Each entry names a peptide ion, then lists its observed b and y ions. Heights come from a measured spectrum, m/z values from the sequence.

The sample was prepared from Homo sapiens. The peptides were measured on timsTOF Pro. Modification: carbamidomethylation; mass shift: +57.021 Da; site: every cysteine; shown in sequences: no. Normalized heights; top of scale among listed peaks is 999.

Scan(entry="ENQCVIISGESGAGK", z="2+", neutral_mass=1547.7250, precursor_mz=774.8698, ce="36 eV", peaks=[(332.193, 242, "y4"), (372.151, 217, "b3"), (419.225, 226, "y5"), (532.182, 293, "b4"), (548.267, 99, "y6"), (605.289, 546, "y7"), (631.250, 298, "b5"), (692.321, 999, "y8"), (744.334, 85, "b6"), (805.405, 569, "y9"), (857.419, 152, "b7"), (918.489, 235, "y10"), (944.451, 199, "b8"), (1017.557, 25, "y11"), (1177.588, 101, "y12"), (1305.647, 52, "y13")])

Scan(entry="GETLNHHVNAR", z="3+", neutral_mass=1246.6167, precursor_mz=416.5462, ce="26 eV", peaks=[(298.667, 496, "y5++"), (360.199, 259, "y3"), (367.196, 239, "y6++"), (395.186, 26, "b7++"), (424.218, 118, "y7++"), (444.720, 252, "b8++"), (459.267, 823, "y4"), (480.760, 296, "y8++"), (515.246, 144, "b5"), (531.284, 172, "y9++"), (596.326, 999, "y5"), (652.305, 120, "b6"), (733.385, 239, "y6"), (847.428, 450, "y7"), (960.512, 70, "y8")])

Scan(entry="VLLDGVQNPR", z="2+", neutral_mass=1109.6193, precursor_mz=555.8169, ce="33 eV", peaks=[(213.160, 101, "b2"), (272.172, 80, "y2"), (326.244, 51, "b3"), (386.215, 117, "y3"), (441.271, 44, "b4"), (498.292, 33, "b5"), (514.273, 325, "y4"), (597.361, 31, "b6"), (613.342, 126, "y5"), (670.363, 999, "y6"), (725.419, 6, "b7"), (785.390, 879, "y7"), (898.474, 793, "y8"), (1011.558, 155, "y9")])

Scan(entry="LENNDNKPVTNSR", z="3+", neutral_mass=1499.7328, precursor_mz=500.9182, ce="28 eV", peaks=[(376.194, 511, "y3"), (458.254, 293, "y8++"), (477.242, 247, "y4"), (572.789, 352, "y10++"), (576.310, 208, "y5"), (586.247, 211, "b5"), (629.810, 49, "y11++"), (673.363, 999, "y6"), (801.458, 308, "y7"), (828.385, 236, "b7"), (915.501, 144, "y8"), (1030.528, 157, "y9")])

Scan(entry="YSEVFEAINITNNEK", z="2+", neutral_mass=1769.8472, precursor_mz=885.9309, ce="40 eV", peaks=[(380.145, 763, "b3"), (479.214, 950, "b4"), (605.289, 587, "y5"), (626.282, 302, "b5"), (718.373, 736, "y6"), (755.325, 340, "b6"), (826.362, 456, "b7"), (832.416, 999, "y7"), (939.446, 439, "b8"), (945.500, 269, "y8"), (1016.537, 549, "y9"), (1145.580, 329, "y10"), (1166.573, 143, "b10"), (1292.648, 318, "y11"), (1391.717, 445, "y12")])

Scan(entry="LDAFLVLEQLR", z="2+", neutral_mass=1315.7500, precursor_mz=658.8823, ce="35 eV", peaks=[(229.118, 701, "b2"), (300.155, 806, "b3"), (416.262, 695, "y3"), (447.224, 999, "b4"), (545.304, 432, "y4"), (560.308, 450, "b5"), (658.388, 911, "y5"), (659.376, 175, "b6"), (757.457, 765, "y6"), (870.541, 491, "y7"), (1017.609, 333, "y8"), (1088.646, 736, "y9"), (1203.673, 292, "y10")])

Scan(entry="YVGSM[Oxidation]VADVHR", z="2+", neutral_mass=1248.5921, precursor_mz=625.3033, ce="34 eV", peaks=[(263.139, 412, "b2"), (407.193, 439, "b4"), (411.246, 697, "y3"), (526.273, 565, "y4"), (597.310, 999, "y5"), (696.379, 285, "y6"), (843.414, 450, "y7"), (987.468, 373, "y9"), (1086.536, 274, "y10")])

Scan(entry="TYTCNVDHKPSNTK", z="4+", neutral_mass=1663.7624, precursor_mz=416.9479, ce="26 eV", peaks=[(248.160, 999, "y2"), (362.203, 284, "y3"), (406.225, 532, "y7++"), (449.235, 597, "y4"), (546.288, 875, "y5"), (570.294, 550, "y10++"), (650.309, 703, "y11++"), (652.290, 508, "b11++"), (674.383, 550, "y6"), (811.442, 473, "y7"), (1025.537, 556, "y9"), (1139.580, 207, "y10")])

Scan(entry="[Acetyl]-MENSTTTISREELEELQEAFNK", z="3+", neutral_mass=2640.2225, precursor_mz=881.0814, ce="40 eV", peaks=[(261.156, 558, "y2"), (303.101, 352, "b2"), (408.224, 170, "y3"), (417.144, 388, "b3"), (479.261, 339, "y4"), (504.176, 419, "b4"), (711.314, 446, "b12++"), (736.362, 263, "y6"), (807.319, 143, "b7"), (832.378, 384, "b14++"), (849.446, 285, "y7"), (861.421, 366, "y14++"), (968.487, 999, "y16++"), (978.489, 317, "y8"), (1019.010, 299, "y17++"), (1069.534, 406, "y18++"), (1107.532, 392, "y9"), (1113.050, 424, "y19++"), (1170.072, 339, "y20++"), (1220.616, 227, "y10"), (1234.593, 410, "y21++"), (1421.621, 165, "b12")])